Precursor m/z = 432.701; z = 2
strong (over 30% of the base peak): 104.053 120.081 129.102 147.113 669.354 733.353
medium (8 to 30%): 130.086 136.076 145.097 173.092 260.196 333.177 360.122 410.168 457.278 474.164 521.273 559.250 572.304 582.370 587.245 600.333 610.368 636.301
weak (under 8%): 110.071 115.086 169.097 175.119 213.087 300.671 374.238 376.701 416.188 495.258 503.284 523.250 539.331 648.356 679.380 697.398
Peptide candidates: {"MPDM[Oxidation]NIK": 0.99}
Molecular formula: C35H61N9O12S2
Theoretical neutral mass: 863.3881 Da
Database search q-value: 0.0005
Residues whose order the peaks leave open: none
Peak labels: 104.053 -> immonium M; 129.102 -> y1-H2O; 130.086 -> y1-NH3; 147.113 -> y1; 260.196 -> y2; 360.122 -> internal-PDM[Oxidation]; 374.238 -> y3; 457.278 -> y4-CH4SO; 474.164 -> internal-PDM[Oxidation]N; 521.273 -> y4; 572.304 -> y5-CH4SO; 587.245 -> internal-PDM[Oxidation]NI; 636.301 -> y5; 669.354 -> y6-CH4SO; 733.353 -> y6

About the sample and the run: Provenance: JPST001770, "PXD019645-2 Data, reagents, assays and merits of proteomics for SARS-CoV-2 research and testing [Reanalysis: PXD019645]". Digest: trypsin. The peptides were measured on Orbitrap Fusion Lumos.